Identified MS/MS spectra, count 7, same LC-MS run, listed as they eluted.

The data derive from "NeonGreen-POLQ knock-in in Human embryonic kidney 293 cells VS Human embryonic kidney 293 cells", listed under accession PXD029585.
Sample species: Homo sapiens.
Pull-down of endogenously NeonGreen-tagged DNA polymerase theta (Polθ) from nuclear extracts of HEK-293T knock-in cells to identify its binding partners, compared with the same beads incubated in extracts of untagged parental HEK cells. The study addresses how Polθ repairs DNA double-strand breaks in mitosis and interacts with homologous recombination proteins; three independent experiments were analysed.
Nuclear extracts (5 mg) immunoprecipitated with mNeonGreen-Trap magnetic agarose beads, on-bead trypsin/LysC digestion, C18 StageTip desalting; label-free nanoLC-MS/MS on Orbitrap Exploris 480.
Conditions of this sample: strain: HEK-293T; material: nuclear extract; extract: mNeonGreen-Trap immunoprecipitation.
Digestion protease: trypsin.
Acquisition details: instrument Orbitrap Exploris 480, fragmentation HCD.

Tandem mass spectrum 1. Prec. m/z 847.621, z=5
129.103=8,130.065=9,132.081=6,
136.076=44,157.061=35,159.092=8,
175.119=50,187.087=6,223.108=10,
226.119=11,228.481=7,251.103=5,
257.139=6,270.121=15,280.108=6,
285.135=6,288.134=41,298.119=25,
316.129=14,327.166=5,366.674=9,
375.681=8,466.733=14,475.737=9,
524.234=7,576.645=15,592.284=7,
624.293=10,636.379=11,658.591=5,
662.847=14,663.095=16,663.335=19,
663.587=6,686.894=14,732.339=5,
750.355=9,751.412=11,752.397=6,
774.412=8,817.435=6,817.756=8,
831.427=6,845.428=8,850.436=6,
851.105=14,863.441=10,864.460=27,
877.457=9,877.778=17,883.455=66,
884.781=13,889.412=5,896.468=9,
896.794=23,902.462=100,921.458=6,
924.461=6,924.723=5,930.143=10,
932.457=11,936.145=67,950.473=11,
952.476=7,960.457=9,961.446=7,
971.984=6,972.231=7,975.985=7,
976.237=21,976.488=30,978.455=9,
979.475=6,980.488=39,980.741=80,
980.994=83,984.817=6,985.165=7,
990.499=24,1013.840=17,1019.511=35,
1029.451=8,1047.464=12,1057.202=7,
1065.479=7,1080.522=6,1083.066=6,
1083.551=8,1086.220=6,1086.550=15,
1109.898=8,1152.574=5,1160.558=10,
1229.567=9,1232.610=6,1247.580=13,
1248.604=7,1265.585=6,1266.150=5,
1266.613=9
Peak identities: 175.119 is y1; 636.379 is y10 2+; 686.894 is y11 2+; 751.412 is y12 2+; 864.460 is y14 2+; 576.645 is y14 3+; 1083.066 is y18 2+; 774.412 is y19 3+; 817.435 is y20 3+; 851.105 is y21 3+; 883.455 is y22 3+; 902.462 is y23 3+; 936.145 is y24 3+; 990.499 is y25 3+; 1019.511 is y26 3+; 1057.202 is y27 3+; 1086.220 is y28 3+; 1109.898 is y29 3+; 1152.574 is y30 3+; 316.129 is b2; 978.455 is b8; 1065.479 is b9; 1265.585 is b11; 1247.580 is b33 3+; 298.119 is b2-H2O; 889.412 is b7-H2O; 1047.464 is b9-H2O; 524.234 is b9-H2O 2+; 1160.558 is b10-H2O; 624.293 is b11-H2O 2+; 288.134 is a2; 223.108 is int SY-CO; 226.119 is int PQ; 251.103 is int SY; 327.166 is int PQT; 592.284 is int PQTHQ; 136.076 is Y immonium; 159.092 is W immonium; 1086.550 is y28 3+ isotope
Plausible peptides:
#1 EWPQTHQASISYTGPTERPPNEPEETPVQRPSLYRR (99%)
Intensity explained: 49% | Organism: Homo sapiens

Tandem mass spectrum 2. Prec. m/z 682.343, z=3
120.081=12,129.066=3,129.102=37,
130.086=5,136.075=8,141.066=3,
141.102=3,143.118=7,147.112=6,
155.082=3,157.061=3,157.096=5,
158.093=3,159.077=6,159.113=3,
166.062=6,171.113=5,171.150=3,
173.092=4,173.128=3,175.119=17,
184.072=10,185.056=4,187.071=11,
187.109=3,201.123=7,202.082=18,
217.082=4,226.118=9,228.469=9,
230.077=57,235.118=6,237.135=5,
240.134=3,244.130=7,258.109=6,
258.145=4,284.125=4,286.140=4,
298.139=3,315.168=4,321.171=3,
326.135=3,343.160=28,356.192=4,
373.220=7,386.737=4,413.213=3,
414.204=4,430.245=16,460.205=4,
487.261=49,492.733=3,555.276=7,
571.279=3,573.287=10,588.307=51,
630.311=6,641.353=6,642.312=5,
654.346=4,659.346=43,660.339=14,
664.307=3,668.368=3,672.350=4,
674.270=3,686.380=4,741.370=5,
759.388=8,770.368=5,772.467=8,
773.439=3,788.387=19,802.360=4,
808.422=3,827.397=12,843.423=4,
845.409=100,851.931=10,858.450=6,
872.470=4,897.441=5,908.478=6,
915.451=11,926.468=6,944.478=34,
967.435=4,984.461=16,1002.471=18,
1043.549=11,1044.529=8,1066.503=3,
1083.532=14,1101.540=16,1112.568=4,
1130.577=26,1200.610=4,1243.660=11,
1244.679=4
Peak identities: 175.119 is y1; 373.220 is y3; 430.245 is y4; 487.261 is y5; 588.307 is y6; 659.346 is y7; 788.387 is y8; 845.409 is y9; 944.478 is y10; 1043.549 is y11; 1130.577 is y12; 1243.660 is y13; 686.380 is y14 2+; 808.422 is y16 2+; 851.931 is y17 2+; 908.478 is y18 2+; 230.077 is b2; 343.160 is b3; 802.360 is b7; 1002.471 is b9; 1101.540 is b10; 1200.610 is b11; 158.093 is y1-NH3; 356.192 is y3-NH3; 413.213 is y4-NH3; 571.279 is y6-NH3; 321.171 is y7-H2O 2+; 827.397 is y9-H2O; 414.204 is y9-H2O 2+; 926.468 is y10-H2O; 1112.568 is y12-H2O; 843.423 is y17-NH3 2+; 326.135 is b3-NH3; 984.461 is b9-H2O; 492.733 is b9-H2O 2+; 1083.532 is b10-H2O; 202.082 is a2; 315.168 is a3; 129.102 is int VG-CO; 141.066 is int TG-H2O; 155.082 is int GP; 157.096 is int VG; 159.077 is int TG; 159.113 is int SV-CO; 173.092 is int AT; 173.128 is int IS-CO; 187.071 is int GE; 187.109 is int SV; 201.123 is int IS; 217.082 is int SE; 244.130 is int DK; 258.109 is int GEA; 286.140 is int VGE; 460.205 is int SEDK
Plausible peptides:
#1 NDISEDKLSVVGEATGGPTR (99%)
Intensity explained: 74% | Organism: Homo sapiens

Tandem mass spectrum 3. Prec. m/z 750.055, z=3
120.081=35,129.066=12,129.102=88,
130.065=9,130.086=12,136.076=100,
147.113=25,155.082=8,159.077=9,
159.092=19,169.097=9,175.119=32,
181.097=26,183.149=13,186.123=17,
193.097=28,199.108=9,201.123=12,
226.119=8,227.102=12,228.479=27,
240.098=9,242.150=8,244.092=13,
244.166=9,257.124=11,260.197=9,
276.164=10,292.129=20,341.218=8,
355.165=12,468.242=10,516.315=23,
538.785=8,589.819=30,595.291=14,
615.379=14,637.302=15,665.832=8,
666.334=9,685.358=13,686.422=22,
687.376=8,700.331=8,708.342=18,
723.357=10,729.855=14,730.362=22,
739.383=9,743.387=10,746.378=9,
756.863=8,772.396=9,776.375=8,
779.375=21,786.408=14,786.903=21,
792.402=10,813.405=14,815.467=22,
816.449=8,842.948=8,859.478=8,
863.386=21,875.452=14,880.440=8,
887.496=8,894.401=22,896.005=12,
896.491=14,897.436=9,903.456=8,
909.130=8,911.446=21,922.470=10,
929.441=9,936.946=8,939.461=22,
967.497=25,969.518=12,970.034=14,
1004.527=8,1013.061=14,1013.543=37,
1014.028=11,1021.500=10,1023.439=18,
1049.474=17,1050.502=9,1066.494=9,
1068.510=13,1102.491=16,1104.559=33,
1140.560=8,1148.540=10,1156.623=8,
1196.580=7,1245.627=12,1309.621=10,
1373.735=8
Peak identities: 147.113 is y1; 260.197 is y2; 516.315 is y5; 615.379 is y6; 686.422 is y7; 815.467 is y8; 1245.627 is y12; 1373.735 is y13; 687.376 is y13 2+; 292.129 is b2; 129.102 is y1-H2O; 130.086 is y1-NH3; 708.342 is b12-H2O 2+; 136.076 is Y immonium
Plausible peptides:
#1 YQQDQIVKEDSVEAVGAQLK (90%)
Intensity explained: 25% | Organism: Homo sapiens
Probably mixed in: VSREDFEWVYTDQPHADR/3 at m/z 750.68, with 175.119 is y1; 723.357 is y6; 863.386 is b7; 1049.474 is b8; 1102.491 is y9; 1148.540 is b9

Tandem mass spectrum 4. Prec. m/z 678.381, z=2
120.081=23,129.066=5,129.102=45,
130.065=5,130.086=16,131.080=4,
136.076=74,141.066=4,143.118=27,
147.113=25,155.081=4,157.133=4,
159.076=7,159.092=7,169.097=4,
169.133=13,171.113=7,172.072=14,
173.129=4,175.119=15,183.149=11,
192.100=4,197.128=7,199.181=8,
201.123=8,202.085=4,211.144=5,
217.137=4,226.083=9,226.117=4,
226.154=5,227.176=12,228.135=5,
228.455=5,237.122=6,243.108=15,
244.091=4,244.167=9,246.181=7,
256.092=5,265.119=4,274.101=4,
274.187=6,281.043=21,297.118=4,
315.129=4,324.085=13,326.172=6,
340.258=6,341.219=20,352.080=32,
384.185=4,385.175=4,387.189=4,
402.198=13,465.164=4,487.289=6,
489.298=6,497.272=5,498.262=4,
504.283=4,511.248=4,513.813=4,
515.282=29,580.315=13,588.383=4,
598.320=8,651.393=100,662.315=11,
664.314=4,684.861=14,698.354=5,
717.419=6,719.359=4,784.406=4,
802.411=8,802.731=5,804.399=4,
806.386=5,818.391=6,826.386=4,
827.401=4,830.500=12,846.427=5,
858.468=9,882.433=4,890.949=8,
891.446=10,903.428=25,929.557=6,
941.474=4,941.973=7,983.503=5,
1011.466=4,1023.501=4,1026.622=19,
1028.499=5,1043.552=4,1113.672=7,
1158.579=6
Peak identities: 147.113 is y1; 489.298 is y4; 588.383 is y5; 717.419 is y6; 830.500 is y7; 929.557 is y8; 1026.622 is y9; 513.813 is y9 2+; 1113.672 is y10; 172.072 is b2; 243.108 is b3; 129.102 is y1-H2O; 130.086 is y1-NH3; 226.083 is b3-NH3
Plausible peptides:
#1 NGASPVLEVQLTK (90%)
Intensity explained: 19% | Organism: Homo sapiens

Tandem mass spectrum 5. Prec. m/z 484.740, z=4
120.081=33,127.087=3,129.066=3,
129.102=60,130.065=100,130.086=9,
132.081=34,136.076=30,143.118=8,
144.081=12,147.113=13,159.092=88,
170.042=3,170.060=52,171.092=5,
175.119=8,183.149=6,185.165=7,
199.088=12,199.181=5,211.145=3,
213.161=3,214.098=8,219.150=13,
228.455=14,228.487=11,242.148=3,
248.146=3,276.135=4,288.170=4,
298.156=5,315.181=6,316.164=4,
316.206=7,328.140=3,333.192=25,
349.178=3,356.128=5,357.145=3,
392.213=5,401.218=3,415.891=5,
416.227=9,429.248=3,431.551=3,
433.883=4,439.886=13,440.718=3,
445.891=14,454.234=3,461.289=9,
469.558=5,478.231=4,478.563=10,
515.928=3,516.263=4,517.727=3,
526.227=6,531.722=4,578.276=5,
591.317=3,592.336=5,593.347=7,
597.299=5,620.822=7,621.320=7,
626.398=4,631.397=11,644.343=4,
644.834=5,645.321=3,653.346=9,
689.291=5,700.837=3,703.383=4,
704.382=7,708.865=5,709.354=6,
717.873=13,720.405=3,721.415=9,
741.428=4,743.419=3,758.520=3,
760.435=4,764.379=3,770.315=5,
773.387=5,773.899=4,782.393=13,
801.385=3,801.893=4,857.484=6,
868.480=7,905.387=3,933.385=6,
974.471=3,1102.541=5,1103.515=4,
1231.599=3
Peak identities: 147.113 is y1; 333.192 is y2; 461.289 is y3; 631.397 is y5; 760.435 is y6; 857.484 is y7; 429.248 is y7 2+; 653.346 is y10 2+; 717.873 is y11 2+; 782.393 is y12 2+; 129.102 is y1-H2O; 130.086 is y1-NH3; 315.181 is y2-H2O; 316.164 is y2-NH3; 644.343 is y10-H2O 2+; 644.834 is y10-NH3 2+; 708.865 is y11-H2O 2+; 709.354 is y11-NH3 2+; 773.387 is y12-H2O 2+; 531.722 is b7-NH3 2+; 136.076 is Y immonium; 159.092 is W immonium
Plausible peptides:
#1 WWEEERYPEGIKWK (99%)
Intensity explained: 35% | Organism: Homo sapiens

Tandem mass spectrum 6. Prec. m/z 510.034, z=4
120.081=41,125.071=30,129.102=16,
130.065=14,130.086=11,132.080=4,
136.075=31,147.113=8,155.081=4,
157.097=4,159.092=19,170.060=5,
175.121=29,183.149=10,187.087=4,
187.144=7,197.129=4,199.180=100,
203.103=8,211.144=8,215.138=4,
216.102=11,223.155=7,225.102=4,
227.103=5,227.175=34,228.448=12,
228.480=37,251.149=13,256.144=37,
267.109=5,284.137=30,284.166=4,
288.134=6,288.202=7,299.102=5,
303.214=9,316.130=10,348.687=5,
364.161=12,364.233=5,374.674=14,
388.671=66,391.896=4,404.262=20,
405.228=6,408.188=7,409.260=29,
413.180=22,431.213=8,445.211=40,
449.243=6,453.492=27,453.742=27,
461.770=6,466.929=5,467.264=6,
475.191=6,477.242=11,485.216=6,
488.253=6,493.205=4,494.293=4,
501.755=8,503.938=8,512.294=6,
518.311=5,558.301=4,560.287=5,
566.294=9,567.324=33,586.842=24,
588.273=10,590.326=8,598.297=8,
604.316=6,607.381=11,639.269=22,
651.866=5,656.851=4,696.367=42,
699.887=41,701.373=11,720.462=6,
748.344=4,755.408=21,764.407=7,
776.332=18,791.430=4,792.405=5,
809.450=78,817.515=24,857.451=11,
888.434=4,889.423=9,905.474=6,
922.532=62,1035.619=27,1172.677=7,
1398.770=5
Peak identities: 175.121 is y1; 303.214 is y2; 404.262 is y3; 567.324 is y4; 284.166 is y4 2+; 696.367 is y5; 348.687 is y5 2+; 809.450 is y6; 405.228 is y6 2+; 922.532 is y7; 461.770 is y7 2+; 1035.619 is y8; 518.311 is y8 2+; 1172.677 is y9; 586.842 is y9 2+; 1398.770 is y11; 699.887 is y11 2+; 466.929 is y11 3+; 764.407 is y12 2+; 857.451 is y13 2+; 604.316 is y14 3+; 453.492 is y14 4+; 227.175 is b2; 501.755 is b8 2+; 558.301 is b9 2+; 755.408 is y12-H2O 2+; 199.180 is a2; 183.149 is int LP-CO; 211.144 is int LP; 223.155 is int HL-CO; 227.103 is int EP; 251.149 is int HL; 256.144 is int PW-CO; 267.109 is int EH; 284.137 is int PW; 288.134 is int WE-CO; 316.130 is int WE; 364.161 is int PEH; 364.233 is int HLI; 413.180 is int PWE; 477.242 is int PEHL; 493.205 is int EPEH; 590.326 is int PEHLI; 776.332 is int PWEPEH; 136.075 is Y immonium; 159.092 is W immonium; 453.742 is y14 4+ isotope; 467.264 is y11 3+ isotope
Plausible peptides:
#1 ILPWEPEHLILEYTKR (99%)
Intensity explained: 61% | Organism: Homo sapiens
Probably mixed in: TTPLLSFLK/2 at m/z 510.31, with 147.113 is y1; 203.103 is b2; 494.293 is y4; 607.381 is y5; 720.462 is y6; 817.515 is y7

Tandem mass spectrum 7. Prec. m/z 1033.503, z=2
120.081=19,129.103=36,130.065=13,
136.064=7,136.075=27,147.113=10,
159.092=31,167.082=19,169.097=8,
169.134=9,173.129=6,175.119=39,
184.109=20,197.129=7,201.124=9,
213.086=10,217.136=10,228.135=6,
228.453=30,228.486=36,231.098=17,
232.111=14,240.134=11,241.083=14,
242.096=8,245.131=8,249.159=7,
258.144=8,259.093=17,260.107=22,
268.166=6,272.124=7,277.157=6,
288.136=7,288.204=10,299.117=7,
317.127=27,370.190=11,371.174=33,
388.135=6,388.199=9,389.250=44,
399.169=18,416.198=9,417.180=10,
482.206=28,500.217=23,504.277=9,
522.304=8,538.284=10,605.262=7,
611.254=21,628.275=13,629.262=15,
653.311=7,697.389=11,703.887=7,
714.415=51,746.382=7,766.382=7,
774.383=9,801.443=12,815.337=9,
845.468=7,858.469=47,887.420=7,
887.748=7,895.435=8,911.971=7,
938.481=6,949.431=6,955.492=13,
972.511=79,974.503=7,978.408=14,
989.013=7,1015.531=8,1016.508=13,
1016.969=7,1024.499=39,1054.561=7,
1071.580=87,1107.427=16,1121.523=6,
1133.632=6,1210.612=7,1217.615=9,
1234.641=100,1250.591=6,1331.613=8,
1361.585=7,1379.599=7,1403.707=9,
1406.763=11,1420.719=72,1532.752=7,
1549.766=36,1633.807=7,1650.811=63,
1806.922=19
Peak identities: 175.119 is y1; 288.204 is y2; 389.250 is y3; 504.277 is y4; 714.415 is y6; 801.443 is y7; 858.469 is y8; 972.511 is y9; 1071.580 is y10; 1234.641 is y11; 1420.719 is y12; 1549.766 is y13; 1650.811 is y14; 1806.922 is y16; 260.107 is b2; 317.127 is b3; 416.198 is b4; 697.389 is y6-NH3; 955.492 is y9-NH3; 1054.561 is y10-NH3; 1217.615 is y11-NH3; 1403.707 is y12-NH3; 1532.752 is y13-NH3; 766.382 is y13-H2O 2+; 1633.807 is y14-NH3; 895.435 is y16-NH3 2+; 242.096 is b2-H2O; 299.117 is b3-H2O; 399.169 is b4-NH3; 500.217 is b5-NH3; 628.275 is b6-H2O; 629.262 is b6-NH3; 815.337 is b7-NH3; 978.408 is b8-NH3; 232.111 is a2; 388.199 is a4; 1024.499 is precursor-H2O 2+; 173.129 is int VT-CO; 201.124 is int VT; 213.086 is int TE-H2O; 231.098 is int TE; 240.134 is int GVT-H2O; 258.144 is int GVT; 288.136 is int MGV; 417.180 is int TEW; 136.075 is Y immonium; 159.092 is W immonium
Plausible peptides:
#1 QMGVTEWYVNGSPIDTLR (99%)
Intensity explained: 65% | Organism: Homo sapiens